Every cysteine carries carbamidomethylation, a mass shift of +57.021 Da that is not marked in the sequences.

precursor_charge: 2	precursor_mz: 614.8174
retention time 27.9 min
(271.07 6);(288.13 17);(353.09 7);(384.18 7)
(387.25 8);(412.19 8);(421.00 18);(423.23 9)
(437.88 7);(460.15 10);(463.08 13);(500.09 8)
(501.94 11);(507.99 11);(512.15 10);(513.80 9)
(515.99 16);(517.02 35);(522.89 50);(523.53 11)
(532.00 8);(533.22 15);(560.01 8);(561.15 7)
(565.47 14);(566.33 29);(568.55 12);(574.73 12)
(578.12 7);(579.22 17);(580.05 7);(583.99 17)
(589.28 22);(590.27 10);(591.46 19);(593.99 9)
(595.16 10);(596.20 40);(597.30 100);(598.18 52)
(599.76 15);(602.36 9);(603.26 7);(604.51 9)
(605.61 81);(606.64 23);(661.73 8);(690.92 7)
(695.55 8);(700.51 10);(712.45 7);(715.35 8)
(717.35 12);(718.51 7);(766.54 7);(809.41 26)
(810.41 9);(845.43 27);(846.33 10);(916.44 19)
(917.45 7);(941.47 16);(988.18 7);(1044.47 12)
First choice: AIGAAQQEGDLR (confidence 99%)
PTMs: none
Elemental formula: C50H85N17O19
Bond coverage: 7 of 11
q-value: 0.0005
Order not fixed by the main ion series: A1-I2, G3-A4, G9-D10, L11-R12
Assignments: 271.07 (y(2)-NH3); 288.13 (y(2)); 384.18 (b(5)); 423.23 (y(7)^2); 460.15 (y(4)); 512.15 (b(6)); 522.89 (y(10)^2); 589.28 (y(5)); 590.27 (y(5) M+1); 605.61 (p-H2O^2); 717.35 (y(6)); 718.51 (y(6) M+1); 809.41 (b(9)-NH3); 810.41 (b(9)-NH3 M+1); 845.43 (y(7)); 846.33 (y(7) M+1); 916.44 (y(8)); 917.45 (y(8) M+1); 941.47 (b(10)); 1044.47 (y(10))

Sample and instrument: The digestion used trypsin. Precursors were fragmented using CID. The fragment scans are low resolution (about ±0.5 m/z).